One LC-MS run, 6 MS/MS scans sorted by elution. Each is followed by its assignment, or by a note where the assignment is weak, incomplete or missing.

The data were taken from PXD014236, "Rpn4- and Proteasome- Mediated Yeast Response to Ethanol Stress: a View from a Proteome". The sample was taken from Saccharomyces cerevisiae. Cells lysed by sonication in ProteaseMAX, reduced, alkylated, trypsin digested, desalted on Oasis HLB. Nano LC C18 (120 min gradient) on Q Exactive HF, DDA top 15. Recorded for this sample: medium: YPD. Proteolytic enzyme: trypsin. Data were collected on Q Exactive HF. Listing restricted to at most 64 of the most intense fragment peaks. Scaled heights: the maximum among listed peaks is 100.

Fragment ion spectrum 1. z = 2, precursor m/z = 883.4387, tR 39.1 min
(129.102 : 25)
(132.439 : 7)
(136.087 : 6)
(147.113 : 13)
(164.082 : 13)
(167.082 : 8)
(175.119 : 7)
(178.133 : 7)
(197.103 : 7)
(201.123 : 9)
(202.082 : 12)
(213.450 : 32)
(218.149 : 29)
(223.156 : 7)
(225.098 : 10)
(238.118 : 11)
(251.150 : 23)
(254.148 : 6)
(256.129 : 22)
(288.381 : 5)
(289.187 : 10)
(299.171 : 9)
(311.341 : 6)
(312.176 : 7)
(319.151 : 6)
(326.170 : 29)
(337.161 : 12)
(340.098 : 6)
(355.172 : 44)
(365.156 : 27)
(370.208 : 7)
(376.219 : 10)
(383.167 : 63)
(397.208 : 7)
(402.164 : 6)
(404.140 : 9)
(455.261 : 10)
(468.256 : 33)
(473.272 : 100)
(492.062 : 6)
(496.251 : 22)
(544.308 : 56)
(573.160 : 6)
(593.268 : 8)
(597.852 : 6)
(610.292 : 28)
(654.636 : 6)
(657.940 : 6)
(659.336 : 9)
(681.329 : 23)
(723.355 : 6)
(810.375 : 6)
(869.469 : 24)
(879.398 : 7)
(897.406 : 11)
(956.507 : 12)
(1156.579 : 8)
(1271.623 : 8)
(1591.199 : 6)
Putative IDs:
- ASSHLNAESPLDAPSAAK	very strong, 99%
Mass error: -0.8 ppm | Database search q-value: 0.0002 | Protein: Golgi to ER traffic protein 2 (GET2, P40056) | Order not fixed by the main ion series: A1-H4, P10-L11
Fragment assignments: 473.27 y5; 383.17 b4; 544.31 y6; 355.17 a4; 468.26 a5; 218.15 y2; 326.17 internal PLD; 610.29 b6; 365.16 b4-H2O; 129.10 y1-H2O; 869.47 y9; 681.33 b7; 251.15 internal HL; 256.13 internal APS; 496.25 b5; 147.11 y1; 956.51 y10; 238.12 internal APS-H2O; 897.41 b9; 225.10 internal SH; 455.26 y5-H2O; 376.22 y4; 289.19 y3; 299.17 internal LNA; 659.34 y7; 201.12 y2-NH3; 593.27 b6-NH3; 1156.58 y12; 879.40 b9-H2O; 397.21 internal PLDA; 223.16 internal HL-CO; 197.10 internal SH-CO; 810.38 b8; 402.16 internal NAES

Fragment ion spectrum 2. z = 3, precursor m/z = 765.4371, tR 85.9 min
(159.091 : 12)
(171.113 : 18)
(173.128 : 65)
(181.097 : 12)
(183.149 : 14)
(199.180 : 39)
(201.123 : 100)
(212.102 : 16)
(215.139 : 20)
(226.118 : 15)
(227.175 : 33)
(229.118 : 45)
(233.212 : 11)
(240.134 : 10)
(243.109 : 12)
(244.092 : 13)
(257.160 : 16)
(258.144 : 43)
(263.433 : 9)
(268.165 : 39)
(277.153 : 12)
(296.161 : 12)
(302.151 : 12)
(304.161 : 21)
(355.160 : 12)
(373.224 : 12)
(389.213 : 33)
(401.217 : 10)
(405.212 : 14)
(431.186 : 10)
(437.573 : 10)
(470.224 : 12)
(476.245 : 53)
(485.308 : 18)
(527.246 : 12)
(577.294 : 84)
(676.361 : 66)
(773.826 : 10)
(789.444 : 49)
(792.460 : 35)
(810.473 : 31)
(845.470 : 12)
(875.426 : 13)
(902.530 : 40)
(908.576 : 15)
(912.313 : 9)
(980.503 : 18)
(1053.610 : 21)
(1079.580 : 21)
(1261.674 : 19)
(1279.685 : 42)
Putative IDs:
- EALKPTLGPLGSDILIVTSNQK	strong, 90%
Mass error: +0.1 ppm | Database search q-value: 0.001 | Protein: T-complex protein 1 subunit eta (CCT7, P42943) | Order not fixed by the main ion series: E1-G8, P9-D13, N20-K22
Fragment assignments: 577.29 y5; 676.36 y6; 476.25 y4; 789.44 y7; 258.14 y2-NH3; 1279.69 b13; 902.53 y8; 268.17 internal LGP; 792.46 b8-H2O; 389.21 y3; 810.47 b8; 1261.67 b13-H2O; 257.16 y2-H2O; 470.22 internal PLGSD; 296.16 b3-H2O; 431.19 internal TSNQ

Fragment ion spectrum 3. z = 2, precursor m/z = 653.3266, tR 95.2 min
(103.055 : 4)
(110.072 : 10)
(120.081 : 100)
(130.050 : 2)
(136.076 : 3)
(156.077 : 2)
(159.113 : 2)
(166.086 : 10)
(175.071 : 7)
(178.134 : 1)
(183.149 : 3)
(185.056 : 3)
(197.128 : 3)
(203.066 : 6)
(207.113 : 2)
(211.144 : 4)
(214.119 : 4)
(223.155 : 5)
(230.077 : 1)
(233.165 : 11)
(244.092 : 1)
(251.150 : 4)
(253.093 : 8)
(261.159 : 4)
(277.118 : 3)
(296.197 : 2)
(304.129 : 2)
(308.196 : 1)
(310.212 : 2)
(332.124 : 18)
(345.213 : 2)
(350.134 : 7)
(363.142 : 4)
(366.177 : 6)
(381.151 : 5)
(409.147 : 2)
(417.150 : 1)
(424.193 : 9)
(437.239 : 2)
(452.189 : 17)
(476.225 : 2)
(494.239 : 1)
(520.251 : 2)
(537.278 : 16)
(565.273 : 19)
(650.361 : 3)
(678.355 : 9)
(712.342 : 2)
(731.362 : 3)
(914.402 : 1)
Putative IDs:
- DSFIAQDHILF	weak, 50%
- other	weak, 50%
Fragment assignments: 120.08 immonium F; 332.12 b3-H2O; 452.19 internal AQDH; 110.07 immonium H; 166.09 y1; 253.09 internal DH; 175.07 a2; 350.13 b3; 366.18 internal DHI; 203.07 b2; 381.15 internal QDH; 223.16 internal HI-CO; 251.15 internal HI; 261.16 y2-H2O; 185.06 b2-H2O; 914.40 b8; 244.09 internal QD; 494.24 internal QDHI

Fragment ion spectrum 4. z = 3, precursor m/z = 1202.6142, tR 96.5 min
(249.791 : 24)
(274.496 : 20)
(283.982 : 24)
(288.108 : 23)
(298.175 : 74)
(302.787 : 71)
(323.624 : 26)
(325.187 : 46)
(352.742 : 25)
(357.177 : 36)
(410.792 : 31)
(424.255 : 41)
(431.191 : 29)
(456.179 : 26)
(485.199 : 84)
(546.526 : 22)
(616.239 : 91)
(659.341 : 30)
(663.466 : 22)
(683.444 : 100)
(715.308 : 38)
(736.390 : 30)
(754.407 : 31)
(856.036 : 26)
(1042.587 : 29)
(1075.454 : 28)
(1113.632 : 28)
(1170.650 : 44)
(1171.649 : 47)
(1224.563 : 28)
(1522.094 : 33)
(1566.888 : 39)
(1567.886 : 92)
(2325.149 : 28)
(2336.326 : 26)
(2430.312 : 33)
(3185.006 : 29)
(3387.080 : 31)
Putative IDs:
- VSGSIAIC[Carbamidomethyl]GTDYPGSENMVVPTVVGAGSSQPINVIK selected as M+2	weak, 55%
- other	weak, 45%
Fragment assignments: 683.44 y6; 1567.89 y16 M+1; 1171.65 y12 M+1; 1170.65 y12; 1566.89 y16; 1042.59 y10; 1113.63 y11; 1224.56 b12

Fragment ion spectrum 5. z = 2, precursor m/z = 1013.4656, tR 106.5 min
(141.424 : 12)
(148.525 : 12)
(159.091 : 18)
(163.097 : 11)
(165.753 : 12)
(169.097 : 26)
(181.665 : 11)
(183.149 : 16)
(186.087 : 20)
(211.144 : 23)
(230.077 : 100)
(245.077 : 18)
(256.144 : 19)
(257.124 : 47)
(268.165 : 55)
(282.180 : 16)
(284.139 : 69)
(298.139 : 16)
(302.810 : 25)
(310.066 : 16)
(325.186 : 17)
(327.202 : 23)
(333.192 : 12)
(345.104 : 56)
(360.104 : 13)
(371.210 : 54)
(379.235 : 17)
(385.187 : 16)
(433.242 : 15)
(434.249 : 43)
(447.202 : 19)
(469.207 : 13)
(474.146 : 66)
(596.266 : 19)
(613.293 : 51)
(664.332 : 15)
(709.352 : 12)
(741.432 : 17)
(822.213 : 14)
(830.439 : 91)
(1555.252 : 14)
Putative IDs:
- NDDEIPWYYPLTGEWK	moderate, 65%
- other	very weak, 35%
Fragment assignments: 230.08 b2; 830.44 y7; 474.15 b4; 345.10 b3; 447.20 internal PWY; 159.09 immonium W; 360.10 internal DDE; 333.19 y2

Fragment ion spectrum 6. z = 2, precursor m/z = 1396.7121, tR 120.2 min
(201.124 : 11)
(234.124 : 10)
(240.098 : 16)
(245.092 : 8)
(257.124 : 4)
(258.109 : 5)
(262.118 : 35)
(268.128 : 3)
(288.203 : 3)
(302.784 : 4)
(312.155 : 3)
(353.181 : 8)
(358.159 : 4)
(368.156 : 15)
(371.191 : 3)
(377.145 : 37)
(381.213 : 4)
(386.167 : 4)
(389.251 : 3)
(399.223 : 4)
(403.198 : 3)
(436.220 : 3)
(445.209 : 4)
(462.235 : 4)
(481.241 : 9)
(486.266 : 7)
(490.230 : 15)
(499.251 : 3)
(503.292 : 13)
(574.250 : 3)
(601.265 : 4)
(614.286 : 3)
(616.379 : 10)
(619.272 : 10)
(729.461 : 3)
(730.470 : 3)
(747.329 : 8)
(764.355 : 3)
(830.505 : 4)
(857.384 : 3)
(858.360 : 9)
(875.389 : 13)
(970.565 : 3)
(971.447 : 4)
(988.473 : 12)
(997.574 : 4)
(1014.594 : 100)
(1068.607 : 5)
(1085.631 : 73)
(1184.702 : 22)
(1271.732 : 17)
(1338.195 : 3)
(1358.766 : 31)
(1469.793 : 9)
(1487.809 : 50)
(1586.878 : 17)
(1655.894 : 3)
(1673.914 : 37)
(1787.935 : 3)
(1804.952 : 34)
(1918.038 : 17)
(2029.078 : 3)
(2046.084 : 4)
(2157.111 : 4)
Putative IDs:
- NFDIEQQIMSVESSVAPSTIINTLR	very strong, 99%
Mass error: +1.2 ppm | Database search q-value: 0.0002 | Protein: Superoxide dismutase 1 copper chaperone (CCS1, P40202) | Order not fixed by the main ion series: N1-F2, P17-S18, L24-R25
Fragment assignments: 1014.59 y9; 1085.63 y10; 1487.81 y14; 1673.91 y16; 377.15 b3; 262.12 b2; 1804.95 y17; 1358.77 y13; 1184.70 y11; 1918.04 y18; 1586.88 y15; 1271.73 y12; 240.10 internal EQ-H2O; 490.23 b4; 368.16 internal EQQ-H2O; 875.39 b7; 503.29 y4; 988.47 b8; 616.38 y5; 619.27 b5; 234.12 a2; 1469.79 y14-H2O; 858.36 b7-NH3; 747.33 b6; 245.09 b2-NH3; 353.18 internal IEQ-H2O; 486.27 y4-NH3; 258.11 internal EQ; 1068.61 y10-NH3; 997.57 y9-NH3; 257.12 internal QQ; 386.17 internal EQQ; 830.51 y7; 601.27 b5-H2O; 2046.08 y19; 971.45 b8-NH3; 462.24 a4; 358.16 internal DIE; 2157.11 y20-NH3; 399.22 internal PSTI; 288.20 y2; 1787.94 y17-NH3; 2029.08 y19-NH3; 1655.89 y16-H2O; 389.25 y3; 371.19 internal IEQ; 857.38 b7-H2O; 499.25 internal IEQQ; 729.46 y6